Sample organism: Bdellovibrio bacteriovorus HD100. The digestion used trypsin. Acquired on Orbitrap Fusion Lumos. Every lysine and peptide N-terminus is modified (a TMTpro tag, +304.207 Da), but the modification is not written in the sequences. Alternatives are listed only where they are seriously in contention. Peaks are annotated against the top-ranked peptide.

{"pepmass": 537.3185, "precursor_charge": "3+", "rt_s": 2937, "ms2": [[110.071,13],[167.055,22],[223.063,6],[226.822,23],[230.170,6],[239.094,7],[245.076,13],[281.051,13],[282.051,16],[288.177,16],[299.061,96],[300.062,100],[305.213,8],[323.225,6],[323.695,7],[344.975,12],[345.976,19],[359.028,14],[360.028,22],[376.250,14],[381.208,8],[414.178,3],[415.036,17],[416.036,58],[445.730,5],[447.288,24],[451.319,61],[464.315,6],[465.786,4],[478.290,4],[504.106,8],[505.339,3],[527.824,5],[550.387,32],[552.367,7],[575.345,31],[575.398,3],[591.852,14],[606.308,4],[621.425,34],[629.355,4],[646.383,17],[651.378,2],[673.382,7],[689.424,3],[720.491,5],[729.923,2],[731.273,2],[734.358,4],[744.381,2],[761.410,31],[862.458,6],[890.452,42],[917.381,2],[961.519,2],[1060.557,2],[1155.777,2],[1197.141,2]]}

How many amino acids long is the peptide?
It contains 10 residues.

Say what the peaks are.
y(1) +K (451.319); y(2) +V (550.387); y(3) +A (621.425); y(4) +V (720.491); b(1) +A (376.250); b(2) +A (447.288); b(3) +Q (575.345); b(4) +A (646.383); b(5) +D (761.410); b(6) +E (890.452); b(8) +VA (1060.557); b(4)-NH3 (629.355); b(5)-NH3 (744.381); a(6) (862.458); intact tag (305.213)

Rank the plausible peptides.
AAQADEVAVK (almost certain, 99%)

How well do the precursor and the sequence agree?
Computed m/z 537.3183, giving +0.3 ppm error.

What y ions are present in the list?
y1, y2, y3 and y4.

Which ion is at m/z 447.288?
The signal at m/z 447.288 is annotated b(2): the first 2 residues (AA), charge 1+.

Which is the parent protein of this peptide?
NAD-dependent malic enzyme (maeA, Q6MJE4), residues 529 to 538.